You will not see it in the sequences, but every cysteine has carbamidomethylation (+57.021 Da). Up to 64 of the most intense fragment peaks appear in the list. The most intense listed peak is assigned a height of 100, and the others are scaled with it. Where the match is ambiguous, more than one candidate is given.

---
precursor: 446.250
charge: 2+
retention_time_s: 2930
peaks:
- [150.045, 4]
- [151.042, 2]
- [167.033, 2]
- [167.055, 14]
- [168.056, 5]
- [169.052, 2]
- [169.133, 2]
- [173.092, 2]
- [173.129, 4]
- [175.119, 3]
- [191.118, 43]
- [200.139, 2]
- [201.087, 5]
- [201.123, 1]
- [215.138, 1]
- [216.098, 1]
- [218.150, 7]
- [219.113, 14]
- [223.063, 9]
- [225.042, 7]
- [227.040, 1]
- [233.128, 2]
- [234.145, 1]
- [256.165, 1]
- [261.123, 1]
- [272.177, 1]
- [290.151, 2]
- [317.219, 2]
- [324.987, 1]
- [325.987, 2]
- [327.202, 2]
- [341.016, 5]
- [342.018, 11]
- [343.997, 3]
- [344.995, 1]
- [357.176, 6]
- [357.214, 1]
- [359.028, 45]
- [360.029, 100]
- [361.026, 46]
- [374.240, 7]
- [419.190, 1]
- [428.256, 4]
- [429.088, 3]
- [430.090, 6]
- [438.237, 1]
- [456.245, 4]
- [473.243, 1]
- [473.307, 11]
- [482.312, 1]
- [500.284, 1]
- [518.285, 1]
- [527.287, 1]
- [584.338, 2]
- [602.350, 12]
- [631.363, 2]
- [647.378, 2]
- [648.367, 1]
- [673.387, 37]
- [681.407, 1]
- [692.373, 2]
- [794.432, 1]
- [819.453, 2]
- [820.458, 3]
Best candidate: AFAEVGVAK [99%]
Calculated mass: 890.4862 Da | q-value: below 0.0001 | Protein's organism: Aquifex aeolicus | Precursor neutral mass: 890.485 Da | Order not shown by the fragments: A8-K9
Peaks accounted for: 191.118 -> a2, 673.387 -> y7, 219.113 -> b2, 602.350 -> y6, 473.307 -> y5, 374.240 -> y4, 218.150 -> y2, 357.176 -> internal AEVG, 820.458 -> y8, 290.151 -> b3, 584.338 -> y6-H2O, 200.139 -> y2-H2O, 327.202 -> internal VGVA, 317.219 -> y3, 201.123 -> y2-NH3, 419.190 -> b4, 256.165 -> internal VGV, 357.214 -> y4-NH3

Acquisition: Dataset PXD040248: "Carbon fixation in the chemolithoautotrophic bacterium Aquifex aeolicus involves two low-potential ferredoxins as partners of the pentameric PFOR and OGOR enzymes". Organism: Aquifex aeolicus. Cells lysed, total soluble and membrane proteins solubilised in 5% SDS, trypsin digested on S-Trap micro columns; nano-LC C18 (EASY-spray) on Q Exactive Plus, top-10 data-dependent acquisition, Proteome Discoverer/Sequest search. Sample conditions: strain: VF5; material: cells; medium: SME mineral medium with thiosulfate under H2/CO2; time: late exponential phase; extract: total protein extract (5% SDS), S-Trap digestion. Proteins were cut into peptides with trypsin. Fragmentation method: HCD.